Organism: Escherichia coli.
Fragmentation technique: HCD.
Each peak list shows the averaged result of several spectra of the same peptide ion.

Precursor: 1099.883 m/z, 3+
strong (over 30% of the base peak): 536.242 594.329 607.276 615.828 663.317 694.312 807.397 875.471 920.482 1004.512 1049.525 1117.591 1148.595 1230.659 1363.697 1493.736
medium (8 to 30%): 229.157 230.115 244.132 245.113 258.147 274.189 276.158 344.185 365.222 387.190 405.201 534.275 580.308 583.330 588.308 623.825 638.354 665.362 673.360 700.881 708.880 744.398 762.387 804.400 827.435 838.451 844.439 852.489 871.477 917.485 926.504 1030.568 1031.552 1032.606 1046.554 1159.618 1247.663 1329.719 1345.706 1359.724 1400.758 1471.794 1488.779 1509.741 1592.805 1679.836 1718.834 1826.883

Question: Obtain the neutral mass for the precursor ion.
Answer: 3296.627 Da, the result of (m/z minus 1.00728) times 3.

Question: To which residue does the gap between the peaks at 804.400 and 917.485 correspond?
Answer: The gap comes to 113.085. The residue that fits is leucine or isoleucine (L/I), residue mass 113.084.

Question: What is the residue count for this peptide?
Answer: 30 amino acid residues.

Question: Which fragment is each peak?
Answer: 276.158 y2 +EK, 405.201 y3 +E, 536.242 y4 +M, 607.276 y5 +A, 694.312 y6 +S, 807.397 y7 +I, 920.482 y8 +L, 1049.525 y9 +E, 1148.595 y10 +V, 1247.663 y11 +V, 1493.736 y13 +MD, 1592.805 y14 +V, 1679.836 y15 +S, 1826.883 y16 +M[Oxidation], 804.400 b7, 917.485 b8 +I, 1030.568 b9 +I, 1159.618 b10 +E, 580.308 b10²⁺, 1230.659 b11 +A, 615.828 b11²⁺, 1329.719 b12 +V, 665.362 b12²⁺, 1400.758 b13 +A, 700.881 b13²⁺, 1471.794 b14 +A, 258.147 y2-H2O, 387.190 y3-H2O, 244.132 int KD

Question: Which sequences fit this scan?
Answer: {"MSITKDQIIEAVAAM[Oxidation]SVMDVVELISAMEEK": "95%"}

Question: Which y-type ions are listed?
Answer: y2, y3, y4, y5, y6, y7, y8, y9, y10, y11, y13, y14, y15 and y16.

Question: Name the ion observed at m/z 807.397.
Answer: Peak m/z 807.397 -> y7: the last 7 residues (ISAMEEK), charge 1+.

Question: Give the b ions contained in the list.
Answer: b7, b8, b9, b10, b11, b12, b13 and b14.

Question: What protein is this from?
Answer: Large ribosomal subunit protein bL12 (rplL, P0A7K2), residues 1 to 30.